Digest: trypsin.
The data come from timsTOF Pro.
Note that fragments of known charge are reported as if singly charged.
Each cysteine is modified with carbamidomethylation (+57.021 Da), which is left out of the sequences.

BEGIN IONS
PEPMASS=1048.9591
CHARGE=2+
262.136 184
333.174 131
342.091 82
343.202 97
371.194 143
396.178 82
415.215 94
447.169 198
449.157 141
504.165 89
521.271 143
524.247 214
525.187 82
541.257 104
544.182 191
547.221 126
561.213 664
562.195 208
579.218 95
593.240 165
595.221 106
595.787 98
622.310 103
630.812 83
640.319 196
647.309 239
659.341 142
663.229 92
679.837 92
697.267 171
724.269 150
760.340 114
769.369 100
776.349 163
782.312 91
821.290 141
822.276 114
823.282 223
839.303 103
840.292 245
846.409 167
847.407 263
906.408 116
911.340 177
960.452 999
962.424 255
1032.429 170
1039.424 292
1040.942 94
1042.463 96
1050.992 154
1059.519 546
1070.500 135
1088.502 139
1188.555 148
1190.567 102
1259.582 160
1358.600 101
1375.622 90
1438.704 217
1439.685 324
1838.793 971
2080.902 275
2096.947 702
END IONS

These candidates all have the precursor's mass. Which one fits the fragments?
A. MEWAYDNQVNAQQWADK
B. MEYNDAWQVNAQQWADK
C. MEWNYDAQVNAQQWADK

C fits best. Series b and y, matched ions: 7 for A, 7 for B and 10 for C.

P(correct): 99%
Fragment matches:
262.136: y2+
333.174: y3+
447.169: b3+
544.182: b4-NH3+
561.213: b4+
579.218: internal WNYD
647.309: y5+
724.269: b5+
760.340: y13-NH3++
821.290: b6-H2O+
822.276: b6-NH3+
839.303: b6+
846.409: y7+
960.452: y8+
1059.519: y9+